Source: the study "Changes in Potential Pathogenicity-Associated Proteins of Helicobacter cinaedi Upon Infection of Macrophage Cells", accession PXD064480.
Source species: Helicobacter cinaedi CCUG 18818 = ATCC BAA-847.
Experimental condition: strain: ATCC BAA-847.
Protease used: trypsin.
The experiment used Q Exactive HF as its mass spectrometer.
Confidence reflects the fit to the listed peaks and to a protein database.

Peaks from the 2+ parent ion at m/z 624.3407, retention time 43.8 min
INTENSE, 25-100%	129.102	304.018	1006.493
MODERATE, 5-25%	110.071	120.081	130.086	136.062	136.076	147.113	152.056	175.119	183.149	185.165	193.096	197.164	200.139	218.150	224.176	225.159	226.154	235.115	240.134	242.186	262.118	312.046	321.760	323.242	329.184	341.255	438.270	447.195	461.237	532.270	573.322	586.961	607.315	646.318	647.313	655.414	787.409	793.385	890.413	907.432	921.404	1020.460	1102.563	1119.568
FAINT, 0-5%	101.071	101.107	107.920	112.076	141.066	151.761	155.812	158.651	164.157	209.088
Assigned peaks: a1+ 101.107, imm F 120.081, y1-H2O+ 129.102, y1-NH3+ 130.086, y1+ 147.113, y2-H2O+ 200.139, y2+ 218.150, b2-H2O+ 224.176, b2-NH3+ 225.159, b2+ 242.186, internal-NF 262.118, b3-H2O+ 323.242, y3-H2O+ 329.184, b3+ 341.255, b4-NH3+ 438.270, y4+ 461.237, y5+ 532.270, y6+ 646.318, y7+ 793.385, y8-NH3+ 890.413, y8+ 907.432, y9+ 1006.493, y10-NH3+ 1102.563, y10+ 1119.568
Top candidate: KLVNFNANEAK, confident, 99%
Mods: none; Calculated monoisotopic mass: 1246.6670 Da; Mass error: -0.1 ppm; Intensity explained: 63%; Backbone bonds with an ion: 9 of 10; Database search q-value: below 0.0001; Measured neutral mass: 1246.667 Da; Order taken from the database: N8-E9